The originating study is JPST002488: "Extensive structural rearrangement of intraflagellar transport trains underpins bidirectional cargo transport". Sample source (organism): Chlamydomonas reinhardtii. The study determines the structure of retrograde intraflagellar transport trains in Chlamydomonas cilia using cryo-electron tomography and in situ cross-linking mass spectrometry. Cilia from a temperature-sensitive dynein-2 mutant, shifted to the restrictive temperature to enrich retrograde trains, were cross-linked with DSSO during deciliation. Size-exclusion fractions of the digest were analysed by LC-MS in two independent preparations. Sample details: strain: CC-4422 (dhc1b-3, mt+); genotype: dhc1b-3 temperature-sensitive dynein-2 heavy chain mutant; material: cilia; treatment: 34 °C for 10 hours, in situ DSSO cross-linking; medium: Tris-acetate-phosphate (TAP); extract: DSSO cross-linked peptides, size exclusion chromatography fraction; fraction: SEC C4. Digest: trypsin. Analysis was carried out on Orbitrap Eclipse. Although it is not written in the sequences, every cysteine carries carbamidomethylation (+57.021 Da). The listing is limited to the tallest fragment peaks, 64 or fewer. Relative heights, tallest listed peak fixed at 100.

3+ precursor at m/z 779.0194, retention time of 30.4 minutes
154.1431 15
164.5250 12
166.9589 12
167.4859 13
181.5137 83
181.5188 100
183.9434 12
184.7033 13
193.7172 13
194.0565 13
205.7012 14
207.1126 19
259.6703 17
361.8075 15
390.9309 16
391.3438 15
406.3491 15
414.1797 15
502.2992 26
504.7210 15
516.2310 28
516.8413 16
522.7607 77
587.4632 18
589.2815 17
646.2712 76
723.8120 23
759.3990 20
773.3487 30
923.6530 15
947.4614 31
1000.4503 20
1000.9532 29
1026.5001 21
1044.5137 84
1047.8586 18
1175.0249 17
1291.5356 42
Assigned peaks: 502.2992 y(4), 759.3990 y(6) +QE, 947.4614 y(8) +GM, 1044.5137 y(9) +P, 522.7607 y(9)++, 1000.4503 y(17)++, 516.2310 b(9)++, 1291.5356 b(11) +ME, 646.2712 b(11)++, 1026.5001 y(9)-H2O, 207.1126 a(2), 773.3487 parent-NH3+++, 414.1797 int. PGMQ, 1000.9532 y(17)++ isotope
Potential peptides:
1. YATTHREGDMEPGMQEVLDR (fairly confident)
Mods: none; Chemical formula: C96H151N29O35S2; Theoretical neutral mass: 2334.0369 Da; Error: -0.2 ppm; From protein: Uncharacterized protein (CHLRE_02g091900v5, A0A2K3E1D8); Position in protein: 835-854; Observed mass: 2334.036 Da